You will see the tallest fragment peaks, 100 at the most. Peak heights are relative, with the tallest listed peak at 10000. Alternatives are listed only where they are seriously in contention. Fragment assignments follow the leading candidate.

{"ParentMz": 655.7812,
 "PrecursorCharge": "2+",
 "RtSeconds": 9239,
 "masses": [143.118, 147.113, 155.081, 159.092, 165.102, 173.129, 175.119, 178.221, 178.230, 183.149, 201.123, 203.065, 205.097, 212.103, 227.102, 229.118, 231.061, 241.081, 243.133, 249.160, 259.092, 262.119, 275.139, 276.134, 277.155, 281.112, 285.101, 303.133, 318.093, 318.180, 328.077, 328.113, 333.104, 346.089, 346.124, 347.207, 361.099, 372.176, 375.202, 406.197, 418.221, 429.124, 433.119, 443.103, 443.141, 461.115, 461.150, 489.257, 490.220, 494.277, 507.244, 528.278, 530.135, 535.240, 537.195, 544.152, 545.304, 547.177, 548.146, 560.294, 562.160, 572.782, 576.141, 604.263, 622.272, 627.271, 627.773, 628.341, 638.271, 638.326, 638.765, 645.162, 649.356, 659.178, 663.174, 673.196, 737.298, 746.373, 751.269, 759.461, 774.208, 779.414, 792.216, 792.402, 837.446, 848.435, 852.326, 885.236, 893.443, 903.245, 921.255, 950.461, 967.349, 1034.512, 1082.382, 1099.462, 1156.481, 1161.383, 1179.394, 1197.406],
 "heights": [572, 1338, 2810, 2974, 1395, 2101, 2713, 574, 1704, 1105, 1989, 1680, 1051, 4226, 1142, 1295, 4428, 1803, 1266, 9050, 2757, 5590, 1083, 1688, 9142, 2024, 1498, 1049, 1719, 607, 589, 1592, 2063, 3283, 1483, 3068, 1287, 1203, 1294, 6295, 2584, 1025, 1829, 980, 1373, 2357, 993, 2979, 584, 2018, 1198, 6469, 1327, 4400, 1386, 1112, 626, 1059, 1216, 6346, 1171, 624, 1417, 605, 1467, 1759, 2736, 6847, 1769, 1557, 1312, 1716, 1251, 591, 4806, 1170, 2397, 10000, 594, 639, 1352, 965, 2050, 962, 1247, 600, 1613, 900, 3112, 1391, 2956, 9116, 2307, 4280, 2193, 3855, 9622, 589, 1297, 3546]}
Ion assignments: y1 at 175.119; y3 at 418.221; y4 at 489.257; y5 at 560.294; y6 at 746.373; y7 at 893.443; y8 at 950.461; y9 at 1099.462; y10 at 1156.481; y11++ at 627.271; b2 at 155.081; b3 at 212.103; b4 at 361.099; b7 at 751.269; b6-H2O at 547.177; a4 at 333.104; imm. W at 159.092
Call: GPGC[+45.9877]GFWAAGWR
Conf.: 0.99
Molecular formula: C60H79N17O13S2
Intensity explained: 29%
Bond coverage: 10 of 11
Protein match: Pre-mRNA-processing-splicing factor 8 (Prpf8, Q99PV0)
Residues: 624-635
Organism: Mus musculus
Observed mass: 1309.548 Da
Residues whose order the peaks leave open: G10-W11

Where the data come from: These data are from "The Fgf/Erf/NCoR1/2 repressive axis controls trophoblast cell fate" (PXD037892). Source species: Mus musculus. Sample details: strain: TSGFP trophoblast stem cell line; material: trophoblast stem cells; genotype: Tbl1x-3xFlag overexpression; treatment: PD0325901; dose: 3 µM; extract: anti-FLAG co-immunoprecipitation of nuclear extract, on-bead digest; method: Orbitrap Fusion Lumos. The protease used was trypsin. The method of fragmentation was HCD.